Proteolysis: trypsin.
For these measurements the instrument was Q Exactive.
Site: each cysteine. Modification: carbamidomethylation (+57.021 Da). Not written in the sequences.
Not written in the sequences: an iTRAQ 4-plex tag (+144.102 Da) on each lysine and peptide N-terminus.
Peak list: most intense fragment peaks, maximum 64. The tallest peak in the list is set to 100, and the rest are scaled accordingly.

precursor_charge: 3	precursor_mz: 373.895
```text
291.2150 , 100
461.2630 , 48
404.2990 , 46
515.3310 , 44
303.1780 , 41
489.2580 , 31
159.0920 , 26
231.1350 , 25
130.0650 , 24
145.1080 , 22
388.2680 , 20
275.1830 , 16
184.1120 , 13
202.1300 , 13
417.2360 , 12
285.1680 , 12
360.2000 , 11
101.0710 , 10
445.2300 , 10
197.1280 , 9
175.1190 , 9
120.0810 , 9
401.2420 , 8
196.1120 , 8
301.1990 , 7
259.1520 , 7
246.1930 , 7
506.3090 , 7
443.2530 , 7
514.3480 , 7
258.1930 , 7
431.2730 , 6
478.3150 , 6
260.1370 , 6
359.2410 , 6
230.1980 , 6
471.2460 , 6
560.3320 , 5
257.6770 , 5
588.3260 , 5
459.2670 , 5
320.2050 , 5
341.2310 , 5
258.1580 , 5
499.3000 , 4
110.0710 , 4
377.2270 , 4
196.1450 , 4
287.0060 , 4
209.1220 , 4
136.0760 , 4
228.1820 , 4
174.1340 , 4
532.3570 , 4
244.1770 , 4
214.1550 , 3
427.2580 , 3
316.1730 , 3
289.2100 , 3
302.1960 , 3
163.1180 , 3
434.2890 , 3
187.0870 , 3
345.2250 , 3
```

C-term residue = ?
Lysine, i.e. K.

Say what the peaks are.
291.2150,y1
404.2990,y2
532.3570,y3
202.1300,b1
303.1780,b2
489.2580,b3
588.3260,b4
514.3480,y3-H2O
515.3310,y3-NH3
285.1680,b2-H2O
471.2460,b3-H2O
174.1340,a1
275.1830,a2
461.2630,a3
560.3320,a4
101.0710,imm. Q
159.0920,imm. W
145.1080,whole tag

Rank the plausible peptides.
GTWVQLK (confidence 99%)